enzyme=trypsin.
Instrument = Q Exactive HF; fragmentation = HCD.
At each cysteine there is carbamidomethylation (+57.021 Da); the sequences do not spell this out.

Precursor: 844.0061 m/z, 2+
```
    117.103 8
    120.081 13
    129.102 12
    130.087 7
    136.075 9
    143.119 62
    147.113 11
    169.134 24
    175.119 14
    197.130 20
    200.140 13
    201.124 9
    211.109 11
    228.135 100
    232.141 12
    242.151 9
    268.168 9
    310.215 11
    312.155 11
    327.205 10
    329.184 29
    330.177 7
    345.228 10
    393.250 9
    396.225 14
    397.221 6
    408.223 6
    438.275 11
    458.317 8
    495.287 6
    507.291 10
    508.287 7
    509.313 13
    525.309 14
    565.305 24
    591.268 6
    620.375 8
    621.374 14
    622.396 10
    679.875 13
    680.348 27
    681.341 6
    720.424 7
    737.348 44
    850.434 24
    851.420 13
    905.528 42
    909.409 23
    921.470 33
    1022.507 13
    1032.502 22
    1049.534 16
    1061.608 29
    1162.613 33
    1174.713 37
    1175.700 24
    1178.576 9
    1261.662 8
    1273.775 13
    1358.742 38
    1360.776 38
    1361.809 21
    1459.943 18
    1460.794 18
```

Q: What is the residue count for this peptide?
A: 15 residues long.

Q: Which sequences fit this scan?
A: {"VQVSVLK(fo)GQVYILGR": 0.90}

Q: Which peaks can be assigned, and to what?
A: 228.135 (b2) | 905.528 (y8) | 1360.776 (y12) | 1174.713 (y10) | 1061.608 (y9) | 396.225 (b4-18) | 525.309 (b10-17^2) | 175.119 (y1) | 621.374 (y5) | 1273.775 (y11) | 200.140 (a2) | 232.141 (y2) | 211.109 (b2-17) | 327.205 (b3) | 345.228 (y3) | 136.075 (Y immonium) | 458.317 (y4) | 495.287 (b5-18)